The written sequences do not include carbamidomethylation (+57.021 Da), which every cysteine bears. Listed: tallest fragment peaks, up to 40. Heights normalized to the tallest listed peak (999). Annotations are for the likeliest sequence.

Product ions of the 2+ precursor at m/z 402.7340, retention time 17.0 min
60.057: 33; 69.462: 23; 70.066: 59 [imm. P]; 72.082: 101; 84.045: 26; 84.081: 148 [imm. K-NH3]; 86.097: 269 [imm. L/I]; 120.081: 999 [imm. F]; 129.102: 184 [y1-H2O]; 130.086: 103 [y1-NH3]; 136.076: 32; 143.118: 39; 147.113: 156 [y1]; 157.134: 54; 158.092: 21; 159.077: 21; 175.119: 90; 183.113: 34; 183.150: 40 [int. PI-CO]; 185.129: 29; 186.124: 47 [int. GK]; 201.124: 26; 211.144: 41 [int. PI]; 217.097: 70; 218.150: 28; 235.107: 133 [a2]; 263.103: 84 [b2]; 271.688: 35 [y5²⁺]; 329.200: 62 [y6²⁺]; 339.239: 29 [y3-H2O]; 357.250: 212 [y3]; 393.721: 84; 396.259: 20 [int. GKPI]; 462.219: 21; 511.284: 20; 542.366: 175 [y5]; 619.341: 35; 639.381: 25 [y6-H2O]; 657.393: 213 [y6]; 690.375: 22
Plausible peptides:
1. FDGKPIK, fairly confident
Modified residues: none
Formula: C38H61N9O10
Mass error: -0.9 ppm
Explained intensity: 79%
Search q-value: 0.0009
Measured neutral mass: 803.453 Da

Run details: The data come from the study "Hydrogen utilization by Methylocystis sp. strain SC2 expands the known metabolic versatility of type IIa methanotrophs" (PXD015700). Sample: Methylocystis hydrogenophila. Conditions of this sample: strain: SC2; material: cells. The digest was prepared with trypsin. Source instrument: Q Exactive.